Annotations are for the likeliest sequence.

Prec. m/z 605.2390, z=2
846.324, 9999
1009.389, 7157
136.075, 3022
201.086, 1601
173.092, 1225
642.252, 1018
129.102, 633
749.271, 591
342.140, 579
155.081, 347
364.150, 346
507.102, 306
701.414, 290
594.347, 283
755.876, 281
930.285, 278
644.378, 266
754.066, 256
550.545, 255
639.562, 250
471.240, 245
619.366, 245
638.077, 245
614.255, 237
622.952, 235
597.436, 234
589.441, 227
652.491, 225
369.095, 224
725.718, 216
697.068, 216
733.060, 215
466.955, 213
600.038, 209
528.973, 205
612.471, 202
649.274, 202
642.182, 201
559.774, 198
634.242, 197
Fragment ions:
342.140 → y3
634.242 → y5
749.271 → y6
846.324 → y7
1009.389 → y8
201.086 → b2
364.150 → b3
173.092 → a2
642.252 → int. PDEYH
136.075 → imm(Y)
Possible peptides: {"AEYPDEYHGE": 0.99}
Modifications: none; Formula: C53H68N12O21; Monoisotopic mass: 1208.4622 Da; Precursor mass error: +1.0 ppm; Share of listed intensity explained: 77%; Backbone bonds with an ion: 5 of 9; Source protein: Calponin-3 (CNN3, Q15417); Location: 302-311; Species: Homo sapiens; Precursor neutral mass: 1208.463 Da

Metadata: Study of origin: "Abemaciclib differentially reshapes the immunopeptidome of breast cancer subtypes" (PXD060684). In terms of species, the sample is from Homo sapiens. Sample details: strain: CAMA-1; material: cell line; health: breast adenocarcinoma (HR+); treatment: abemaciclib. No digest: the peptides were measured without adding a protease. Instrument = LTQ FT.